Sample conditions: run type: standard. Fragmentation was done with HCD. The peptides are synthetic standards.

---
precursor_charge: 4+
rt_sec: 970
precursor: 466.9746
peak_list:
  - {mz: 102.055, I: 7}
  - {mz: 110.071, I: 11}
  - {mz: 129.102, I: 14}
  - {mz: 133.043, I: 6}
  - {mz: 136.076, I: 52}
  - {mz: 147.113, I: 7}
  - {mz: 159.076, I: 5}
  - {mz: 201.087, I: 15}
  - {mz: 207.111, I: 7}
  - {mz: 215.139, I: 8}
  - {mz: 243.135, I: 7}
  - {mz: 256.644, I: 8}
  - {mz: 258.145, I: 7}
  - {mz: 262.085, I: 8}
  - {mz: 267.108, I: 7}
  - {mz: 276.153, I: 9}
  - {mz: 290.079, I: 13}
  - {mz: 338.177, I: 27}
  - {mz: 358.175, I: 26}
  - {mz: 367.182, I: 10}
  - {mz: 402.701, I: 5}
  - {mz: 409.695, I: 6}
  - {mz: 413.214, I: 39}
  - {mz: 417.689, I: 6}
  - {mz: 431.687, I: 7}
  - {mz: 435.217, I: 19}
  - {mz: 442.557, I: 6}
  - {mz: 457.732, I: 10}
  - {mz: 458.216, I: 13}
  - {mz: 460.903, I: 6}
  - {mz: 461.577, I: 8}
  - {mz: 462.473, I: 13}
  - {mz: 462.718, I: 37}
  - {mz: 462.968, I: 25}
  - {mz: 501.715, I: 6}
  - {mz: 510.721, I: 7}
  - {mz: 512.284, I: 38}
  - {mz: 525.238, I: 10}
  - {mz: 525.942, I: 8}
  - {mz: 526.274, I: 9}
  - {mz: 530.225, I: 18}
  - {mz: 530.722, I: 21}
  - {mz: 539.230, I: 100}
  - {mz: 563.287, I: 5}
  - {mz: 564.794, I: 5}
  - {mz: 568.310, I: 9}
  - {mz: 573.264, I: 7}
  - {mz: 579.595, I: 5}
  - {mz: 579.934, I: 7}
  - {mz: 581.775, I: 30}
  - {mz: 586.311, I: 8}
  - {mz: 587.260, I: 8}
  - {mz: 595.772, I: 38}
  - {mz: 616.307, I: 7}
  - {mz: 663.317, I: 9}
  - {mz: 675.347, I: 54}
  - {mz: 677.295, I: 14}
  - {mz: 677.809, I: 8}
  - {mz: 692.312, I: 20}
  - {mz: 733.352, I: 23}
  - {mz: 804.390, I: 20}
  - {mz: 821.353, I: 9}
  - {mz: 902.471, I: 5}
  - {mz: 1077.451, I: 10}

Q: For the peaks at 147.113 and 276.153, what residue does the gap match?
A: They sit 129.040 apart, and that matches glutamate (E) (residue mass 129.043).

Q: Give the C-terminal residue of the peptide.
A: Residue: lysine (K).

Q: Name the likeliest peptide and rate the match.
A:
* C[Carbamidomethyl]EIHHGQTGGIYVHEK (prob. 99%)

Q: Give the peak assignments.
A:
ion	m/z
y1	147.11
y2	276.15
y3	413.21
y3^2	207.11
y4	512.28
y4^2	256.64
y5	675.35
y5^2	338.18
y8	902.47
y12^3	442.56
y14^3	525.94
b2	290.08
b7^2	431.69
b9^2	510.72
b10	1077.45
b10^2	539.23
b11^2	595.77
y1-H2O	129.10
y2-H2O	258.15
b9-H2O^2	501.72
b10-H2O^2	530.23
b10-NH3^2	530.72
b11-NH3^2	587.26
a1	133.04
a2	262.09
precursor-H2O^4	462.47
precursor-NH3^4	462.72
int. TG	159.08
int. EI-CO	215.14
int. EI	243.14
int. HE	267.11
immonium E	102.06
immonium H	110.07
immonium Y	136.08
precursor-NH3^4 M+1	462.97
y14^3 M+1	526.27

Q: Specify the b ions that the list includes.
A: b2, b7, b9, b10 and b11.

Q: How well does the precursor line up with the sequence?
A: Theory gives m/z 466.9744; the error is then +0.4 ppm.

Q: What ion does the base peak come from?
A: m/z 539.230, ion b10^2, the first 10 residues (CEIHHGQTGG), charge 2+.